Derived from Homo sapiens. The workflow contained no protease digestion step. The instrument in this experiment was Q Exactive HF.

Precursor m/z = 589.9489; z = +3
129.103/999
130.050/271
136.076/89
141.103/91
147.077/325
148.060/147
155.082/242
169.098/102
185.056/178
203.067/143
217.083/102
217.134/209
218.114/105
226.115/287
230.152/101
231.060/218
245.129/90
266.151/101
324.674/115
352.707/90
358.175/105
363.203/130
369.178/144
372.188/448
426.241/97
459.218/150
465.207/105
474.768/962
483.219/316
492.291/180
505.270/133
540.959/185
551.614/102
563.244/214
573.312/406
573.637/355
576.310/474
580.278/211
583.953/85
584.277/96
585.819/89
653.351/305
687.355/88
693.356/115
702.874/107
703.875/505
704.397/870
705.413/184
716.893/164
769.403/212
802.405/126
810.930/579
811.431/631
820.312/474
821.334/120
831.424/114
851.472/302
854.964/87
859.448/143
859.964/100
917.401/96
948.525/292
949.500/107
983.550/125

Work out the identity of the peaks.
505.270 y5
576.310 y6 +A
704.397 y7 +K
352.707 y7^2
851.472 y8 +F
426.241 y8^2
948.525 y9 +P
474.768 y9^2
653.351 y12^2 +KND
703.875 y13^2 +T
769.403 y14^2 +M
231.060 b2 +DD
820.312 b7
203.067 a2
583.953 parent-H2O^3
584.277 parent-NH3^3
358.175 internal KND
459.218 internal TKND

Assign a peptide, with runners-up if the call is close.
DDMTKNDPFKARVSSG [99%]

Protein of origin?
Zyxin (ZYX, Q15942), residues 156 to 171.

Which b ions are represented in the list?
b2 and b7.

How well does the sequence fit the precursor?
Calc. m/z 589.9492, error -0.5 ppm.

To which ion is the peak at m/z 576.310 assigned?
The annotation at m/z 576.310 is y6, which stands for the last 6 residues (ARVSSG), charge 1+.